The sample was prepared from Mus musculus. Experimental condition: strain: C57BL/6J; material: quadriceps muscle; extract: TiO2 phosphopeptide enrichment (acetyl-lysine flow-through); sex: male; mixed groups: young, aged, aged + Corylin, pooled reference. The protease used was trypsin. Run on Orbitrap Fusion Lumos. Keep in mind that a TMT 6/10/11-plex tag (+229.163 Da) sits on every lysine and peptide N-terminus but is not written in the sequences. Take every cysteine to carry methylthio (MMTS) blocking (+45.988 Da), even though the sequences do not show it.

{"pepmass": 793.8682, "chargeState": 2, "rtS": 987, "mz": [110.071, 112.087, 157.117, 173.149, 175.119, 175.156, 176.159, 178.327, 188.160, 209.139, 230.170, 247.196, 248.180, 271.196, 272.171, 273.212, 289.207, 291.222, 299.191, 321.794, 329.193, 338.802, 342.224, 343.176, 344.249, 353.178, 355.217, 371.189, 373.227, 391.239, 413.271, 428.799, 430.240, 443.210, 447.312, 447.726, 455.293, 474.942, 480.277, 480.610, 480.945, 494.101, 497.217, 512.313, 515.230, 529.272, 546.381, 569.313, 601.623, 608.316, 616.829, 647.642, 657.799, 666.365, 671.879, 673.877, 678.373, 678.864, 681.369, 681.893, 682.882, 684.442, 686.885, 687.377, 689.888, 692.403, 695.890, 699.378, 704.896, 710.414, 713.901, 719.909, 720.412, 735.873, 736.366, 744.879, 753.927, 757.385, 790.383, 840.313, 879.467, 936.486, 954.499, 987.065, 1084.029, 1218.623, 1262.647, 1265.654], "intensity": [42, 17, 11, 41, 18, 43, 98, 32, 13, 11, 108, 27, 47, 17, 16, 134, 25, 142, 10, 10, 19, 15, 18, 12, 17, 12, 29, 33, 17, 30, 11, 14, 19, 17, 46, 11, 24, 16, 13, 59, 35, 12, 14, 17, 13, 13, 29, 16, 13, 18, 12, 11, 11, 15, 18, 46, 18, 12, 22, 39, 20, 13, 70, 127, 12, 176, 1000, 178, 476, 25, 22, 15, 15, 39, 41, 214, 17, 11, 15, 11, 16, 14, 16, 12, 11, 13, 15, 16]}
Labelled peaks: 175.119 y1 +R | 272.171 y2 +P | 329.193 y3 +G | 430.240 y4 +T | 699.378 y7 +PTA | 681.369 y7-H2O | 879.467 y9-H3PO4 | 936.486 y10-H3PO4 | 455.293 b2-H3PO4 | 512.313 b3-H3PO4 | 790.383 b5-H3PO4 | 744.879 parent-H3PO4²⁺ | 112.087 R-NH3 immonium | 230.170 intact tag
Peptide call: S(+79.97)RGPT(+79.97)PTATGPR (85%)
PTMs: phosphorylation on S1 and phosphorylation on T5 | Calculated monoisotopic mass: 1585.7218 Da | From protein: MAP7 domain-containing protein 1 (Map7d1, A2AJI0)